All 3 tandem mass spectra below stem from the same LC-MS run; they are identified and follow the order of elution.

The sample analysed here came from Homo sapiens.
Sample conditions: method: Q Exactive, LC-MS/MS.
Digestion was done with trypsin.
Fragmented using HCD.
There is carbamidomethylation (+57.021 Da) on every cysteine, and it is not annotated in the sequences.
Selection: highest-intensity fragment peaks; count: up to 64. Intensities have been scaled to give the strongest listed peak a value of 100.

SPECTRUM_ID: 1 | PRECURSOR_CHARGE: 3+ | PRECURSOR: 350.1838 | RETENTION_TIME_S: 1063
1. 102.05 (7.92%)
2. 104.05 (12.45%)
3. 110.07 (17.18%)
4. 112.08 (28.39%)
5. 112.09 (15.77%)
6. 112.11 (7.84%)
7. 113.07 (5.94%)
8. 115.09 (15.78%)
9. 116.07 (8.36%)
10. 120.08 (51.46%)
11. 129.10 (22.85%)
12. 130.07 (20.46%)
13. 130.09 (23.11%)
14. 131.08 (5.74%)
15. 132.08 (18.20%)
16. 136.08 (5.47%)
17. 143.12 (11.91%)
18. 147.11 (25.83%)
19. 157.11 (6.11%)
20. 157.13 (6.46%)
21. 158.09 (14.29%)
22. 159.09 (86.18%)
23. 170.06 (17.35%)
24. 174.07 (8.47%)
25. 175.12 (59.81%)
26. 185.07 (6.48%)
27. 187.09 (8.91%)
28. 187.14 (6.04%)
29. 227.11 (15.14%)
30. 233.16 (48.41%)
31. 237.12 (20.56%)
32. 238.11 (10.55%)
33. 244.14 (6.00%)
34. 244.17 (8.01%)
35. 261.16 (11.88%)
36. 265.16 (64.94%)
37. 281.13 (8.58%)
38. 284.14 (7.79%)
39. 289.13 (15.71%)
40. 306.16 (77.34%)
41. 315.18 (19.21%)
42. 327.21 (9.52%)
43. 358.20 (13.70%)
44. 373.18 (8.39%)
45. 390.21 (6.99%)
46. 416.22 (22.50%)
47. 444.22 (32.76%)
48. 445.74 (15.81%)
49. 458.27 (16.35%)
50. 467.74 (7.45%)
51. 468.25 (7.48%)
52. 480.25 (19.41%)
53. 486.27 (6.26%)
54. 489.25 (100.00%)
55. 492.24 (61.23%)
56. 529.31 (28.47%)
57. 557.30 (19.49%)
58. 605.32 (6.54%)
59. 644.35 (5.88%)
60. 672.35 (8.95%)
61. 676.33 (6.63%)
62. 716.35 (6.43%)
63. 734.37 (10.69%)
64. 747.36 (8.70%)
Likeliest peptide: ASRELWMR (confidence 0.99)
PTMs: none
Elemental formula: C45H73N15O12S
Measured neutral mass: 1047.530 Da
Stretches of unproven order: none
Peaks accounted for: 102.05 [E immonium] | 104.05 [M immonium] | 112.09 [R-NH3 immonium] | 131.08 [a2] | 157.11 [y1-H2O] | 158.09 [b3 2+] | 159.09 [W immonium] | 175.12 [y1] | 238.11 [y3-NH3 2+] | 244.14 [internal-SR] | 289.13 [y2-NH3] | 306.16 [y2] | 315.18 [b3] | 373.18 [internal-SRE] | 416.22 [a4] | 444.22 [b4] | 445.74 [y6 2+] | 480.25 [y7-H2O 2+] | 486.27 [internal-SREL] | 489.25 [y7 2+] | 492.24 [y3] | 529.31 [a5] | 557.30 [b5] | 605.32 [y4] | 716.35 [y5-H2O] | 734.37 [y5]

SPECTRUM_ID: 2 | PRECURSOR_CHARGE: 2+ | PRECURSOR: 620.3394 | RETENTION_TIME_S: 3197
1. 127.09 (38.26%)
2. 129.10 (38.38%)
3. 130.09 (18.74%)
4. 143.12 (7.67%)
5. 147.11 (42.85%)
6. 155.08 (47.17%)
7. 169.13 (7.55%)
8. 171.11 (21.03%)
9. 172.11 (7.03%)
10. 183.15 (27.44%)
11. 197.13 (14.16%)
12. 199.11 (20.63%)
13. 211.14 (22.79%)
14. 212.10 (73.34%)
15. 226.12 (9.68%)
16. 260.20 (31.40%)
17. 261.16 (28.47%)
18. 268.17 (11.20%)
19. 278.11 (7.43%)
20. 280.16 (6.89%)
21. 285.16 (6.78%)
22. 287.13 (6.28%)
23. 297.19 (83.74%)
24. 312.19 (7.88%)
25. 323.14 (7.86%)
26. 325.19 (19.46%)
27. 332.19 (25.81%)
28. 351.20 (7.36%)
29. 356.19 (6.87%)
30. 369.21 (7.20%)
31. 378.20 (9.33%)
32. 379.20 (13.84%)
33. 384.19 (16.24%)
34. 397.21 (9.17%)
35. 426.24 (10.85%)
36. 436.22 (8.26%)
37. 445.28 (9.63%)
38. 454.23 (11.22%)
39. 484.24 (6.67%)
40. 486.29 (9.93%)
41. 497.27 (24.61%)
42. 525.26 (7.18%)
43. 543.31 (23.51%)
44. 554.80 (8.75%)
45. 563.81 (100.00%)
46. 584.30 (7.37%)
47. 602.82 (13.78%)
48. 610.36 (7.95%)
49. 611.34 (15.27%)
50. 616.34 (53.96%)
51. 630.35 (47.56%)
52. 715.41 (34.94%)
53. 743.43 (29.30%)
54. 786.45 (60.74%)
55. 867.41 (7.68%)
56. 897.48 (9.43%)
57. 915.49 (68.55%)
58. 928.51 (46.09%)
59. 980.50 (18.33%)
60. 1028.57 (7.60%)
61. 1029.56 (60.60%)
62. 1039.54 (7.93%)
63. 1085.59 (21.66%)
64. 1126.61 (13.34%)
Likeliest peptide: GPGLEAVGNIANK (confidence 0.99)
PTMs: none
Elemental formula: C53H90N16O18
Measured neutral mass: 1238.664 Da
Stretches of unproven order: G1-P2, G8-N9
Peaks accounted for: 127.09 [a2] | 129.10 [y1-H2O] | 130.09 [y1-NH3] | 143.12 [internal-GL-CO] | 147.11 [y1] | 155.08 [b2] | 171.11 [internal-GL] | 212.10 [b3] | 261.16 [y2] | 268.17 [internal-PGL] | 285.16 [internal-GNI] | 297.19 [a4] | 325.19 [b4] | 332.19 [y3] | 356.19 [internal-GNIA] | 397.21 [internal-PGLE] | 426.24 [a5] | 436.22 [b5-H2O] | 445.28 [y4] | 454.23 [b5] | 497.27 [a6] | 525.26 [b6] | 616.34 [y6] | 715.41 [y7] | 786.45 [y8] | 897.48 [y9-H2O] | 915.49 [y9] | 1028.57 [y10] | 1085.59 [y11]

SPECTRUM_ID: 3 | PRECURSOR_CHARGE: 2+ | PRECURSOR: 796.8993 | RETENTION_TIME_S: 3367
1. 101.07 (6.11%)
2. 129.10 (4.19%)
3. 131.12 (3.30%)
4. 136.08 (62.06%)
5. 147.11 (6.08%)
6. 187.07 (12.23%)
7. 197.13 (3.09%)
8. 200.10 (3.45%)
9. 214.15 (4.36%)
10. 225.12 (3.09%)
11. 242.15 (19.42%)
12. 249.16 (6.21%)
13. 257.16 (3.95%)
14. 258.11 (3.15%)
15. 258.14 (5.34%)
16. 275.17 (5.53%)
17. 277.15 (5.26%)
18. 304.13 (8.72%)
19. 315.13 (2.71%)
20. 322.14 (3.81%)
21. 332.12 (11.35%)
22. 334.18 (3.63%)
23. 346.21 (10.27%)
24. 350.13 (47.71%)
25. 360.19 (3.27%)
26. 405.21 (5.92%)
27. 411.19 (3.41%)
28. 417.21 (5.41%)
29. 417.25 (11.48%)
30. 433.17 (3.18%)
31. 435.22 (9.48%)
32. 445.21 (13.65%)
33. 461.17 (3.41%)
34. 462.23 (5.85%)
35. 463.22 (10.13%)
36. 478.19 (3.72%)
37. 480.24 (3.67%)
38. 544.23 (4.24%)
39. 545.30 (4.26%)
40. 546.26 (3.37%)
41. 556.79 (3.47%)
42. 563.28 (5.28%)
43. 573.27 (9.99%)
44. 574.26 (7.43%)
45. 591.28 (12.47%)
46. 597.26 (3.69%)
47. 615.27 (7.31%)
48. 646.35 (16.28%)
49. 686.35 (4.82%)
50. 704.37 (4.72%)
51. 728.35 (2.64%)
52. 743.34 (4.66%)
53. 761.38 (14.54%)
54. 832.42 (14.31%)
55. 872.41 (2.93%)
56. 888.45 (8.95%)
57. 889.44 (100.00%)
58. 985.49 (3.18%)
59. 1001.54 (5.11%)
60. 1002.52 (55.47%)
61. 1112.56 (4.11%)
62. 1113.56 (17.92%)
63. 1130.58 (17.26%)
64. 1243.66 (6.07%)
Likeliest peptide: EGYLQIGAN[+0.9840]TQAAQK (confidence 0.99)
PTMs: deamidation on N9
Elemental formula: C68H109N19O25
Measured neutral mass: 1591.784 Da
Stretches of unproven order: E1-G2
Peaks accounted for: 101.07 [Q immonium] | 129.10 [y1-H2O] | 136.08 [Y immonium] | 147.11 [y1] | 187.07 [b2] | 200.10 [internal-QA] | 214.15 [internal-LQ-CO] | 242.15 [internal-LQ] | 249.16 [internal-YL-CO] | 257.16 [y2-H2O] | 258.14 [y2-NH3] | 275.17 [y2] | 277.15 [internal-YL] | 322.14 [a3] | 332.12 [b3-H2O] | 334.18 [internal-GYL] | 346.21 [y3] | 350.13 [b3] | 405.21 [internal-YLQ] | 417.25 [y4] | 435.22 [a4] | 445.21 [b4-H2O] | 462.23 [internal-GYLQ] | 463.22 [b4] | 545.30 [y5] | 556.79 [y11-H2O 2+] | 563.28 [a5] | 573.27 [b5-H2O] | 591.28 [b5] | 646.35 [y6] | 686.35 [b6-H2O] | 761.38 [b7] | 832.42 [b8] | 872.41 [y9-NH3] | 889.44 [y9] | 985.49 [y10-NH3] | 1002.52 [y10] | 1112.56 [y11-H2O] | 1113.56 [y11-NH3] | 1130.58 [y11] | 1243.66 [y12]